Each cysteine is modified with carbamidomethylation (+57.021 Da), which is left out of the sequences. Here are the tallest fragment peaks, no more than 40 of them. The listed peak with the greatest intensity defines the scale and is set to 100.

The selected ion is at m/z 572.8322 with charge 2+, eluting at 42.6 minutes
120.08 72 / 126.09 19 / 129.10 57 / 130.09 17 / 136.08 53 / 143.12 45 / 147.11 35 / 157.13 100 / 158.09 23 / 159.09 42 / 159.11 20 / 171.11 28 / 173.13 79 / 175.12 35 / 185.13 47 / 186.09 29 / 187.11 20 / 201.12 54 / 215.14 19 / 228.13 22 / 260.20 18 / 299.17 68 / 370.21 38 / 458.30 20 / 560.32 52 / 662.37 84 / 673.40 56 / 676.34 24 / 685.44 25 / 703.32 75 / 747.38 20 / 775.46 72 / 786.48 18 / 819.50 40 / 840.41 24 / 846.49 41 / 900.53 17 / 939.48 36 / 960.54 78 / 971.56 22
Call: ALNALSTDVLK (very high)
Monoisotopic mass: 1143.6499 Da | Mass error: -0.1 ppm | Bonds covered: 6 of 10 | Measured neutral mass: 1143.650 Da
Peak annotations:
129.10  y1-H2O
130.09  y1-NH3
147.11  y1
157.13  a2
185.13  b2
260.20  y2
299.17  b3
370.21  b4
662.37  y6
775.46  y7
846.49  y8
960.54  y9

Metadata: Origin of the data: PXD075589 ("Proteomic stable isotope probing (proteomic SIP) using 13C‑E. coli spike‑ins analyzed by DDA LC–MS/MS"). The proteins underwent trypsin digestion. Acquired on Orbitrap Fusion with HCD.